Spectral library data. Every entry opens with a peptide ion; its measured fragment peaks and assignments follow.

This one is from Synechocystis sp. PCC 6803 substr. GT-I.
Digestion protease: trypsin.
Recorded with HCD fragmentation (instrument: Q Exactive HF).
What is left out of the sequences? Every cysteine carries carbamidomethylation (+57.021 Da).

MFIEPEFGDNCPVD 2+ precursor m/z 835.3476
<pre>
> 120.081 <123> imm(F)
> 133.043 <99> imm(C(cam))
> 147.113 <63>
> 169.134 <794>
> 197.129 <535>
> 201.124 <93>
> 215.139 <67>
> 221.129 <521>
> 227.103 <104>
> 229.119 <65>
> 233.113 <95> y2
> 233.165 <60>
> 243.134 <181>
> 249.124 <216>
> 251.122 <483> a2
> 279.116 <1000> b2
> 304.126 <58>
> 312.155 <77> y3-H2O
> 316.150 <61>
> 330.166 <990> y3
> 357.158 <84> CPV internal
> 364.150 <590>
> 374.169 <111> PEF internal
> 390.203 <113> FIE internal
> 392.201 <376> b3
> 447.129 <99> GDNC internal
> 451.184 <79>
> 460.277 <97>
> 490.197 <157> y4
> 493.247 <90> a4
> 521.243 <267> b4
> 546.220 <182> PEFGD internal
> 554.788 <62>
> 559.347 <55>
> 594.198 <103>
> 643.242 <90>
> 649.298 <54>
> 660.262 <173> PEFGDN internal
> 677.290 <134>
> 685.295 <77>
> 688.337 <58>
> 689.330 <66>
> 722.410 <54>
> 729.281 <103>
> 778.338 <64>
> 792.303 <75>
> 802.281 <55>
> 802.415 <67>
> 803.266 <111>
> 820.293 <326>
> 849.377 <82>
> 894.409 <91> b7
> 923.357 <62> y8
> 931.326 <83>
> 962.465 <67>
> 1011.517 <72>
> 1108.567 <886>
> 1149.455 <195> y10
> 1180.498 <56> b10
> 1195.601 <453>
> 1249.522 <62>
> 1308.683 <85>
> 1340.531 <118> b11
> 1423.708 <198>
</pre>
ID confidence: 99%

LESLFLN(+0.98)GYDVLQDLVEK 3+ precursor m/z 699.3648
<pre>
> 147.113 <158> y1
> 185.165 <92>
> 187.108 <119>
> 201.123 <148> SL internal
> 215.139 <283> a2
> 229.118 <138> LN(+0.98) internal
> 233.165 <90> LF-CO internal
> 240.134 <75>
> 242.150 <108> LQ internal
> 243.134 <308> b2
> 244.093 <199> QD internal
> 258.145 <166> y2-H2O
> 261.160 <168> LF internal
> 276.156 <240> y2
> 279.098 <110> YD internal
> 312.155 <238> b3-H2O
> 328.187 <85> DVL internal
> 330.164 <217> b3
> 336.119 <92> N(+0.98)GY internal
> 348.192 <198> SLF internal
> 357.177 <217> LQD internal
> 375.224 <231> y3
> 415.254 <79>
> 422.743 <152> y7^2
> 425.239 <135> b4-H2O
> 429.319 <139>
> 430.322 <229>
> 451.146 <287> N(+0.98)GYD internal
> 454.194 <99>
> 456.246 <101> DVLQ internal
> 459.224 <84>
> 477.234 <87> ESLF internal
> 488.307 <221> y4
> 550.098 <102>
> 550.214 <95>
> 550.348 <97>
> 562.323 <109> a5
> 564.231 <221>
> 572.310 <168> b5-H2O
> 590.318 <182> b5
> 592.373 <73>
> 592.624 <103>
> 592.874 <82>
> 593.124 <119>
> 603.335 <464> y5
> 656.162 <94>
> 656.415 <206>
> 656.666 <186>
> 677.426 <502>
> 677.677 <740>
> 677.927 <673>
> 695.440 <168>
> 695.692 <69>
> 695.839 <113>
> 703.402 <124> b6
> 711.298 <114>
> 713.382 <125> y6-H2O
> 714.367 <335> y6-NH3
> 731.394 <787> y6
> 844.478 <1000> y7
> 943.545 <301> y8
> 1058.573 <370> y9
> 1153.544 <238> b10
> 1393.683 <194> y12
</pre>
ID confidence: 95%

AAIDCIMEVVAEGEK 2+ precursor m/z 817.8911
<pre>
> 115.086 <93> a2
> 133.042 <41> imm(C(cam))
> 143.082 <177> b2
> 147.113 <59> y1
> 183.149 <39>
> 200.139 <134>
> 211.144 <120>
> 226.118 <53>
> 228.134 <270>
> 229.118 <104> ID internal
> 246.126 <70> CI-CO internal
> 256.166 <117> b3
> 274.122 <55> CI internal
> 276.065 <124> DC internal
> 297.155 <55>
> 298.140 <119>
> 299.208 <67>
> 300.156 <53> AID internal
> 325.187 <43>
> 327.202 <498>
> 333.177 <219> y3
> 347.102 <41>
> 360.158 <46> MEV internal
> 369.176 <32>
> 371.193 <126> b4
> 388.220 <41>
> 389.149 <224> IDC internal
> 410.239 <46>
> 411.221 <30>
> 418.139 <116>
> 440.214 <117>
> 440.286 <46>
> 443.261 <82>
> 444.210 <31> y4-H2O
> 460.186 <51> AIDC internal
> 462.219 <161> y4
> 530.296 <95>
> 531.223 <161> b5
> 533.257 <357> y5
> 553.297 <37>
> 597.845 <131>
> 616.313 <35> a6
> 632.325 <289> y6
> 643.379 <46>
> 644.306 <49> b6
> 649.233 <46>
> 654.389 <33>
> 665.398 <31>
> 714.416 <55>
> 731.393 <222> y7
> 748.300 <52>
> 752.430 <34>
> 785.451 <99>
> 860.436 <389> y8
> 898.536 <54>
> 969.572 <62>
> 991.476 <1000> y9
> 1104.561 <339> y10
> 1106.541 <41>
> 1194.684 <464>
> 1264.591 <259> y11
> 1307.769 <101>
> 1379.619 <505> y12
> 1492.697 <41> y13
</pre>
ID confidence: 99%